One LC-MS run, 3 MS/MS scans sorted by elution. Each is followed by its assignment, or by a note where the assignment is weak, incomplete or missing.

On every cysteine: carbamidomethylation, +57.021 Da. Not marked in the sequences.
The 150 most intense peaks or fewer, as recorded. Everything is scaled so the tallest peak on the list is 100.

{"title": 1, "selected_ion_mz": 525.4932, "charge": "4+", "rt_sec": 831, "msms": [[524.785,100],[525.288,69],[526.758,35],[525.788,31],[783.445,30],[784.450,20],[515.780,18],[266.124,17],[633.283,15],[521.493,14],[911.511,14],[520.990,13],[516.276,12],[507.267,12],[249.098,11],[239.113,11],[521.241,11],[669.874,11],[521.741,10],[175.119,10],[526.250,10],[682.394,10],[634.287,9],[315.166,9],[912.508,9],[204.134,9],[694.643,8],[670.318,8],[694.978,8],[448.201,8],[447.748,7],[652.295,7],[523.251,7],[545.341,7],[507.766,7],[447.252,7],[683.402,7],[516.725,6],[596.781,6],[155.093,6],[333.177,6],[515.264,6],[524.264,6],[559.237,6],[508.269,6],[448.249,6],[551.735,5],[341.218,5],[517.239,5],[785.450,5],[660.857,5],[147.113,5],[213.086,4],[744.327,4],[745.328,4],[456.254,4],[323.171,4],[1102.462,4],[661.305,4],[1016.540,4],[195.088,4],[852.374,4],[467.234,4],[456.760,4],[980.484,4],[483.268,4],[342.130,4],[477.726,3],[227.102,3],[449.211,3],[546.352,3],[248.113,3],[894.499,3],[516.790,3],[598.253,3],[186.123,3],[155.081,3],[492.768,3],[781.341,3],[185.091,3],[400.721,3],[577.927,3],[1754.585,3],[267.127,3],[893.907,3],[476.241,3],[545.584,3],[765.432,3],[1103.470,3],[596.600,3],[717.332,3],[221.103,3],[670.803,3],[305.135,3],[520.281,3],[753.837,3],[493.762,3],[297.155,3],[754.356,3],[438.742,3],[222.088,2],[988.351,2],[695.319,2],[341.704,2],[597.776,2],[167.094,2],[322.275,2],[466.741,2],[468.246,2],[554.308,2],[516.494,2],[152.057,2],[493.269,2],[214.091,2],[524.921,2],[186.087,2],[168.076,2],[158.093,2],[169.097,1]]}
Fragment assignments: [(147.113, "y1"), (158.093, "a2"), (167.094, "y3²⁺"), (168.076, "b2-H2O"), (186.087, "b2"), (186.123, "y2-H2O"), (204.134, "y2"), (297.155, "b3-NH3"), (315.166, "y3-H2O"), (333.177, "y3"), (342.130, "int(PDE)"), (448.201, "y4"), (520.990, "prec-H2O⁴⁺"), (521.241, "prec-NH3⁴⁺"), (521.493, "prec-NH3⁴⁺+i"), (521.741, "prec-NH3⁴⁺+2i"), (523.251, "b5-NH3"), (551.735, "y10²⁺"), (559.237, "y5-NH3"), (596.781, "b11-NH3²⁺"), (633.283, "y6"), (634.287, "y6+i"), (652.295, "b6-NH3"), (661.305, "b12-NH3²⁺"), (753.837, "b14-NH3²⁺"), (781.341, "b7-NH3"), (852.374, "b8-NH3"), (1102.462, "y10"), (1103.470, "y10+i")]
Best candidate: QGKPEEEAKPDEQGQDEGK
Estimated confidence: 90%
Next best: none
Calculated monoisotopic mass: 2097.9451 Da

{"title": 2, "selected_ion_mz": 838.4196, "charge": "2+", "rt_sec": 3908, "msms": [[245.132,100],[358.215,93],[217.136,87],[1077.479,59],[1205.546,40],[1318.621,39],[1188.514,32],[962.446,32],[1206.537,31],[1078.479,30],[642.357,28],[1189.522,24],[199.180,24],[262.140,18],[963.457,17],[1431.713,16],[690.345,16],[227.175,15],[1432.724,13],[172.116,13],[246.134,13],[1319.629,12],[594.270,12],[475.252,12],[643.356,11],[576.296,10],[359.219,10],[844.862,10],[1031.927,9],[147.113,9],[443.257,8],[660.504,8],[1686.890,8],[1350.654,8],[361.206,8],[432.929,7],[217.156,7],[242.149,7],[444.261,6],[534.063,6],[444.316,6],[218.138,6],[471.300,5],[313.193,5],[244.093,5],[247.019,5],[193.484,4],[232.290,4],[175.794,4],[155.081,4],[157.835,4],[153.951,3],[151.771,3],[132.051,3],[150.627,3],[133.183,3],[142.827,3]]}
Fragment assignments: [(147.113, "y1"), (199.180, "int(IL-CO)"), (217.136, "a2"), (218.138, "a2+i"), (227.175, "int(IL)"), (242.149, "int(IQ)"), (244.093, "int(QD)"), (245.132, "b2"), (246.134, "b2+i"), (262.140, "y2"), (358.215, "b3"), (359.219, "b3+i"), (361.206, "y3"), (471.300, "b4"), (475.252, "y4"), (576.296, "y5"), (594.270, "y11-H2O²⁺"), (690.345, "y6"), (962.446, "y9"), (963.457, "y9+i"), (1077.479, "y10"), (1078.479, "y10+i"), (1188.514, "y11-NH3"), (1189.522, "y11-NH3+i"), (1205.546, "y11"), (1318.621, "y12"), (1319.629, "y12+i"), (1431.713, "y13"), (1432.724, "y13+i")]
Best candidate: MILIQDGSQNTNVDK
Estimated confidence: 99%
Next best: none
Calculated monoisotopic mass: 1674.8247 Da

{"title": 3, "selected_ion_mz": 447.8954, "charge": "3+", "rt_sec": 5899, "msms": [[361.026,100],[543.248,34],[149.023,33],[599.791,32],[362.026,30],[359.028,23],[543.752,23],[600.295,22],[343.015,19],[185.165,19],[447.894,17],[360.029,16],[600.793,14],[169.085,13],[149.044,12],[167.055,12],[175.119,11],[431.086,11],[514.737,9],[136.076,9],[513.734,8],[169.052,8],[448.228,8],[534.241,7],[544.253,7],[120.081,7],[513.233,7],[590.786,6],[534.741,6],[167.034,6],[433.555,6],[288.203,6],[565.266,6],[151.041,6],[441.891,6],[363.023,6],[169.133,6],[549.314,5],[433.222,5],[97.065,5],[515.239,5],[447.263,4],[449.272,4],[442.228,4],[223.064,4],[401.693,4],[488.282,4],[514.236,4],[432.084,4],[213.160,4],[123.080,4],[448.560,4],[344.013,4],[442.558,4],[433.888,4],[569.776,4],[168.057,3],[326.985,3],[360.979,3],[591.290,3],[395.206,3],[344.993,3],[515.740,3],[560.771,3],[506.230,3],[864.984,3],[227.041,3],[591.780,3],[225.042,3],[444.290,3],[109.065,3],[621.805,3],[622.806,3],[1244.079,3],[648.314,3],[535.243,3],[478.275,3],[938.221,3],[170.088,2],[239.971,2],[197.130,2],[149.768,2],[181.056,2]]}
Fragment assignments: [(136.076, "imm. Y"), (175.119, "y1"), (185.165, "a2"), (213.160, "b2"), (288.203, "y2"), (401.693, "y6²⁺"), (441.891, "prec-H2O³⁺"), (442.228, "prec-H2O³⁺+i"), (442.558, "prec-H2O³⁺+2i"), (447.894, "prec³⁺"), (448.228, "prec³⁺+i"), (448.560, "prec³⁺+2i"), (506.230, "y8-NH3²⁺"), (514.737, "y8²⁺"), (515.239, "y8²⁺+i"), (515.740, "y8²⁺+2i"), (565.266, "y9²⁺"), (621.805, "y10²⁺")]
Best candidate: VLTPELYAELR with a calcium ion in place of two protons (+37.947 Da); the site is not settled
Estimated confidence: 65%
Next best: none

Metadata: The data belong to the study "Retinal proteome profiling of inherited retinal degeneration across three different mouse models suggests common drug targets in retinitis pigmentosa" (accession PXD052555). Sample: Mus musculus. Experimental condition: material: retina; genotype: Pde6b rd10 homozygous; health: retinitis pigmentosa model; time: postnatal day 38; setting: dark rearing to postnatal day 28, then cyclic light rearing for 9 days; sex: male. Digest: trypsin. MS/MS on Q Exactive, fragmentation by HCD.